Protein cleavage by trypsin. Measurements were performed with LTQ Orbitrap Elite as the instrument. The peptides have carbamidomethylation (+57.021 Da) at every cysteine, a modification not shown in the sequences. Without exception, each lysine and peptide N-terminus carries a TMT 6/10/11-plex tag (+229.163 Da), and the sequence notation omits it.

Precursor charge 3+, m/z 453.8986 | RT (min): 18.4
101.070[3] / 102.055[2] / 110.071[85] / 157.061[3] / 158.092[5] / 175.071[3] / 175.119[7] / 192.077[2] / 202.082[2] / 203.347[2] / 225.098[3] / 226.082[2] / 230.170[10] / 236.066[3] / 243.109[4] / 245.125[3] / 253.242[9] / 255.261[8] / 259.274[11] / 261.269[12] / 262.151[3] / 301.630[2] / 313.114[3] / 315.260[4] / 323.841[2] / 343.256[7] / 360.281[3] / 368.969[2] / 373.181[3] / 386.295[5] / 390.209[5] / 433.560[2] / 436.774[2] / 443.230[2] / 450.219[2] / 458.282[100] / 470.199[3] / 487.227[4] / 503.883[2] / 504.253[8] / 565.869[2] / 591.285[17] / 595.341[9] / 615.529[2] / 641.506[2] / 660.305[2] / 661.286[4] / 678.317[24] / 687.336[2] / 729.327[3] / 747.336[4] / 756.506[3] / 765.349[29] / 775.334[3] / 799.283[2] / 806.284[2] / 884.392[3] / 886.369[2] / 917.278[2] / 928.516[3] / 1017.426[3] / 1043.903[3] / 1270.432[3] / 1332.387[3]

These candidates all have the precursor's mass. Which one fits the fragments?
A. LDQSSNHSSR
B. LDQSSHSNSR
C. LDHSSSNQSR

C

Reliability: high
What each peak is: 175.119 = y1 +R | 262.151 = y2 +S | 390.209 = y3 +Q | 504.253 = y4 +N | 591.285 = y5 +S | 678.317 = y6 +S | 765.349 = y7 +S | 1017.426 = y9 +DH | 343.256 = b1 +L | 458.282 = b2 +D | 595.341 = b3 +H | 158.092 = y1-17 | 245.125 = y2-17 | 373.181 = y3-17 | 487.227 = y4-17 | 660.305 = y6-18 | 661.286 = y6-17 | 747.336 = y7-18 | 884.392 = y8-18 | 315.260 = a1 | 157.061 = int(SS-18) | 175.071 = int(SS) | 202.082 = int(SN) | 225.098 = int(HS) | 243.109 = int(NQ) | 101.070 = imm. Q | 110.071 = imm. H | 230.170 = cleaved tag